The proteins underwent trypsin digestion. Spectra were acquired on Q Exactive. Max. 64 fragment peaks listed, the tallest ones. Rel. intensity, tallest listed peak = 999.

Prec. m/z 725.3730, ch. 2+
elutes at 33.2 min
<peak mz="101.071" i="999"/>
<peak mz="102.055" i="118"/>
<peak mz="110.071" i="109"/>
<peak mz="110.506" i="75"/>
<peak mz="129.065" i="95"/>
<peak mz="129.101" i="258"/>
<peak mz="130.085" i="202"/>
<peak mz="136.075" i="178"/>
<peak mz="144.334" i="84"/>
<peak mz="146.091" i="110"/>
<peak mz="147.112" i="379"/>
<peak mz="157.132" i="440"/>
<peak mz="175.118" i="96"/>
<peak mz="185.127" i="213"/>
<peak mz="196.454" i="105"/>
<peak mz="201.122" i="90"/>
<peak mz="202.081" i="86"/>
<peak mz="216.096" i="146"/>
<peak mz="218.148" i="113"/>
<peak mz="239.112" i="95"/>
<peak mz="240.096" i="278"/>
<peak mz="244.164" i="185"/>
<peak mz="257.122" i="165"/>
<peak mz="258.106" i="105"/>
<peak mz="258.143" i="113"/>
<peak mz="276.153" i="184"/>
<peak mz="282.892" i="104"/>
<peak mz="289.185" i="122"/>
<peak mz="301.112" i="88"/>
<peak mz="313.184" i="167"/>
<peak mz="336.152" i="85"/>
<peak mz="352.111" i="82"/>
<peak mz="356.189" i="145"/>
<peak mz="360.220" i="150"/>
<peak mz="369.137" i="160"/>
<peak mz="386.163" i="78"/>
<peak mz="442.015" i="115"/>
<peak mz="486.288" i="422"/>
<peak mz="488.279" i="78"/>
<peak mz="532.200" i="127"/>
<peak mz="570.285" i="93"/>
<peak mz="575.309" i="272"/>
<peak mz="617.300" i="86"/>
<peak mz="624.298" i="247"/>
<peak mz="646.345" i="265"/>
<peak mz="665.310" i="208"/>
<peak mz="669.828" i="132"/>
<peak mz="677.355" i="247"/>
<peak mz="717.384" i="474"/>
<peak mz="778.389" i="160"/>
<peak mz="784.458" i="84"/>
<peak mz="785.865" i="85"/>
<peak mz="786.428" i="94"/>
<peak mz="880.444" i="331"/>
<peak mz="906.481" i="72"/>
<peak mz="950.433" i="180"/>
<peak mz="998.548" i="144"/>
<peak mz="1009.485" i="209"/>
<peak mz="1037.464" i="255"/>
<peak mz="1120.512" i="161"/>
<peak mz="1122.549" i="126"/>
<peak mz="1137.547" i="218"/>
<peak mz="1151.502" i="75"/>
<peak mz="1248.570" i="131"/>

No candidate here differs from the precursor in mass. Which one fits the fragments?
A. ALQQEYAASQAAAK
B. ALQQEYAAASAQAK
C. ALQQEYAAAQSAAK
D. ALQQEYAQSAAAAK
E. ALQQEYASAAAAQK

ALQQEYAASQAAAK, candidate A.

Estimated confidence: high
Interpreted peaks:
Imm-Q: 101.071
Imm-E: 102.055
y1-H2O: 129.101
y1-NH3: 130.085
Imm-Y: 136.075
y1: 147.112
a2: 157.132
b2: 185.127
y2-NH3: 201.122
int SQ: 216.096
y2: 218.148
int QE-H2O: 240.096
int QQ: 257.122
int QE: 258.106
y3: 289.185
b3: 313.184
y4: 360.220
int QQE: 386.163
y5: 488.279
b5: 570.285
y6: 575.309
y12-H2O++: 624.298
y7: 646.345
y8: 717.384
y9: 880.444
y10: 1009.485
y11-NH3: 1120.512
y11: 1137.547
y12-NH3: 1248.570